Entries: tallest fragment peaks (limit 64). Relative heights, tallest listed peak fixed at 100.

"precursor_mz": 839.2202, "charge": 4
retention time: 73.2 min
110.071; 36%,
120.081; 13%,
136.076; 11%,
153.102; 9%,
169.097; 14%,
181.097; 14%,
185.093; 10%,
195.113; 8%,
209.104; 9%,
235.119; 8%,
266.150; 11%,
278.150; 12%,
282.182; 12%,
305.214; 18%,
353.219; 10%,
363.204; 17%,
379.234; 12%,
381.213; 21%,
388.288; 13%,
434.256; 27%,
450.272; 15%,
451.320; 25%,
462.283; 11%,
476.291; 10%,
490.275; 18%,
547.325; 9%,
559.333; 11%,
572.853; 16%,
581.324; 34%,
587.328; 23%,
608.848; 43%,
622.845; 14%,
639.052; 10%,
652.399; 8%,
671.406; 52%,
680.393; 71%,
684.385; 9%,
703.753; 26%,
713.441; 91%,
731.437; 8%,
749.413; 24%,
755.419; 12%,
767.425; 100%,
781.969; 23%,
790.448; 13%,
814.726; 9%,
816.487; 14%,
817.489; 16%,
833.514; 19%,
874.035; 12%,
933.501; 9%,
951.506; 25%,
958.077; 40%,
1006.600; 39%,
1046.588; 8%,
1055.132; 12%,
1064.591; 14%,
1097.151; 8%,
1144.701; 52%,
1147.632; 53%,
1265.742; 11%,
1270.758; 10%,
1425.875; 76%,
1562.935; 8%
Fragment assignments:
y1 +K(+304.21): 451.320
y4 +PER: 833.514
y7 +PTI: 1144.701
y7²⁺: 572.853
y10 +PAL: 1425.875
y10²⁺: 713.441
y11 +H: 1562.935
y11²⁺: 781.969
y12²⁺ +A: 817.489
y13²⁺ +I: 874.035
y15²⁺ +PA: 958.077
y15³⁺: 639.052
y16²⁺ +P: 1006.600
y16³⁺: 671.406
y17²⁺ +P: 1055.132
y17³⁺: 703.753
b1 +(+304.21)-E: 434.256
b2 +F: 581.324
b3 +V: 680.393
b4 +S: 767.425
b6 +PS: 951.506
b7 +L: 1064.591
y4-NH3: 816.487
b4-H2O: 749.413
b6-H2O: 933.501
b7-H2O: 1046.588
b8-H3PO4: 1147.632
a3: 652.399
precursor-H3PO4⁴⁺: 814.726
internal PA: 169.097
internal SP: 185.093
internal PP: 195.113
internal AH: 209.104
internal HP: 235.119
internal PPA: 266.150
internal PAI: 282.182
internal PAIA: 353.219
internal PPPA: 363.204
internal PPAI: 379.234
internal PPAIA: 450.272
internal PAIAH: 490.275
internal PPPAIA: 547.325
internal PPAIAH: 587.328
imm(H): 110.071
imm(F): 120.081
cleaved tag: 305.214
Best match: (+304.21)-EFVSPSLT(+79.97)PPPAIAHPALPTIPERK(+304.21)
Probability: 0.98
Mods: a TMTpro tag on the N-terminus, phosphorylation on T8 and a TMTpro tag on K25
Monoisotopic mass: 3352.8445 Da
Explained intensity: 83%
Backbone bonds with an ion: 16 of 24
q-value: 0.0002
From protein: Unconventional prefoldin RPB5 interactor 1 (URI1, O94763)
Organism: Homo sapiens
Neutral mass: 3352.852 Da

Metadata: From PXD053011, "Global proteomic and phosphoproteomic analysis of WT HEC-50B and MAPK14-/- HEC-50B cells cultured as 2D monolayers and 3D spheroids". This one is from Homo sapiens. Experimental condition: strain: HEC-50B; material: cells; time: 12 days culture; extract: phosphopeptides (Fe-NTA enrichment); mixed conditions: wild type and MAPK14 knockout, 2D monolayer and 3D spheroid; fraction: 4. Protein digestion was performed with trypsin. MS instrument: Orbitrap Exploris 480 | fragmentation: HCD.